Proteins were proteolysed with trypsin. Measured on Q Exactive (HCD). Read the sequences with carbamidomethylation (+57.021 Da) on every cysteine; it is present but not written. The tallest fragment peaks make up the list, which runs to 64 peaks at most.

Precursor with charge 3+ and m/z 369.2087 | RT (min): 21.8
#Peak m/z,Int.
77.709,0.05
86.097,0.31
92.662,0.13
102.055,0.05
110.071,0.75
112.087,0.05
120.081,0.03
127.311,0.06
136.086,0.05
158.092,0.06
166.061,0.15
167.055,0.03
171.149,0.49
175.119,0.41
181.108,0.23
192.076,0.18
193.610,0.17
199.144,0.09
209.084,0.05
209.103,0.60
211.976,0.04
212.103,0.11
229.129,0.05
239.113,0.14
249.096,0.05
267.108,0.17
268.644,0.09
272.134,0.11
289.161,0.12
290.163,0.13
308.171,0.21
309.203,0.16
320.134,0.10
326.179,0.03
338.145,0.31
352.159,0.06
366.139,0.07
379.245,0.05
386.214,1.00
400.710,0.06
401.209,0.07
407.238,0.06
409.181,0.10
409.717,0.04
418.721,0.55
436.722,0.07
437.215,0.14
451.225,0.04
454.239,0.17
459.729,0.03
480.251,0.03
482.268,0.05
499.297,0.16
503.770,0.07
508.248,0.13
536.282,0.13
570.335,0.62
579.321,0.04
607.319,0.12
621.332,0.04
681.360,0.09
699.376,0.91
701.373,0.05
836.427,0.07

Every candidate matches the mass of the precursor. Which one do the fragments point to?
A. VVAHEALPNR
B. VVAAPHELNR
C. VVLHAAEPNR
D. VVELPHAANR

A, VVAHEALPNR. b and y ions with a match: 16 for A, 7 for B, 7 for C and 5 for D.

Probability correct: 99%
Peak identities: 86.097 imm L/I, 102.055 imm E, 110.071 imm H, 112.087 imm R-NH3, 158.092 y1-NH3, 171.149 a2, 175.119 y1, 181.108 internal AH-CO, 193.610 y3 2+, 199.144 b2, 209.103 internal AH, 212.103 internal PN, 239.113 internal HE-CO, 249.096 internal HE-H2O, 267.108 internal HE, 268.644 b5 2+, 272.134 y2-NH3, 289.161 y2, 308.171 internal VAH, 320.134 internal AHE-H2O, 338.145 internal AHE, 379.245 a4, 386.214 y3, 407.238 b4, 409.181 internal AHEA, 409.717 y7-H2O 2+, 418.721 y7 2+, 437.215 internal VAHE, 454.239 y8 2+, 482.268 y4-NH3, 499.297 y4, 503.770 y9 2+, 536.282 b5, 570.335 y5, 579.321 a6, 607.319 b6, 681.360 y6-H2O, 699.376 y6, 836.427 y7